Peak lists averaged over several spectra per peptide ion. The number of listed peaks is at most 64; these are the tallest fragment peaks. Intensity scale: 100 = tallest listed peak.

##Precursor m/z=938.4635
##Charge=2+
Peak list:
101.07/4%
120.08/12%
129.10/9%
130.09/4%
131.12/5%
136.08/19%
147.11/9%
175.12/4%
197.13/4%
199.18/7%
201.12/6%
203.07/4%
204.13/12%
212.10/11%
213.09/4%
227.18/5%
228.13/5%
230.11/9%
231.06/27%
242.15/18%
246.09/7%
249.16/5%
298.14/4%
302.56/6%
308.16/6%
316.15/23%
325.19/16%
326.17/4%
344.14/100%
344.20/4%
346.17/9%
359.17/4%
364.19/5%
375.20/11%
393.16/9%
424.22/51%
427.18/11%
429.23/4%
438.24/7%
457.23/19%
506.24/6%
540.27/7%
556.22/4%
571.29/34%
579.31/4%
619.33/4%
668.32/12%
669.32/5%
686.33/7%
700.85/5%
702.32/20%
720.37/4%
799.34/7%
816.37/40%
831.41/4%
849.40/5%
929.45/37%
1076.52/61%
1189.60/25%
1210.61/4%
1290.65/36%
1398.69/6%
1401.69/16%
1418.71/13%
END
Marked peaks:
m/z 147.11: y1 +K
m/z 204.13: y2 +G
m/z 424.22: y4 +YG
m/z 571.29: y5 +F
m/z 702.32: y6 +M
m/z 816.37: y7 +N
m/z 929.45: y8 +L
m/z 1076.52: y9 +F
m/z 1189.60: y10 +L
m/z 1290.65: y11 +T
m/z 231.06: b2 +DD
m/z 344.14: b3 +I
m/z 457.23: b4 +L
m/z 129.10: y1-H2O
m/z 130.09: y1-NH3
m/z 799.34: y7-NH3
m/z 1401.69: y12-H2O
m/z 203.07: a2
m/z 316.15: a3
m/z 429.23: a4
m/z 199.18: int IL-CO
m/z 227.18: int IL
m/z 228.13: int LN
m/z 246.09: int NM
m/z 359.17: int LNM
m/z 375.20: int FLN
m/z 393.16: int NMF
m/z 506.24: int FLNM
m/z 556.22: int NMFY
m/z 120.08: imm F
m/z 136.08: imm Y
Peptide matches:
1) DDILQ[Deamidated]TLFLNMFYGGK [99%]
Modified residues: deamidation on Q5 | Molecular formula: C87H130N18O26S | Monoisotopic mass: 1874.9124 Da | Matched intensity: 74% | Taxon: Escherichia coli | Order taken from the database: Y13-G14

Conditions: The sample was prepared from Escherichia coli. MS/MS fragmentation: HCD.